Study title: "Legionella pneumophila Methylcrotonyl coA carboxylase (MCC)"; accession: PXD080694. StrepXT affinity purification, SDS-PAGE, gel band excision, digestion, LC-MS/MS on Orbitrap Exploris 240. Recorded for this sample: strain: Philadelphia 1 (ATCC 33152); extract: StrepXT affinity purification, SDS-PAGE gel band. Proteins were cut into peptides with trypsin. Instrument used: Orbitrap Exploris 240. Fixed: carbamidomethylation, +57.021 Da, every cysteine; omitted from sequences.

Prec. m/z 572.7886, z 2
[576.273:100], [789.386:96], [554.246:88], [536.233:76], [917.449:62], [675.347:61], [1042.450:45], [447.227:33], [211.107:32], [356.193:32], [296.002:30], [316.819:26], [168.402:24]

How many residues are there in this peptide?
Residue count: 10.

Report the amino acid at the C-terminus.
The residue is arginine (R).

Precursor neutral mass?
Multiplying (m/z − 1.00728) by 2 gives a neutral mass of 1143.563 Da.

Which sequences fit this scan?
#1 LNQNVENTGR, 0.99

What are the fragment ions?
211.107 b2-NH3 | 356.193 b3 | 447.227 y4 | 576.273 y5 | 675.347 y6 | 789.386 y7 | 917.449 y8

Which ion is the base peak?
m/z 576.273 is assigned as y5, that is, the last 5 residues (ENTGR), charge 1+.

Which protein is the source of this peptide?
Type IV secretion protein Dot (lpg2527, Q5ZSJ0, Legionella pneumophila), residues 386 to 395.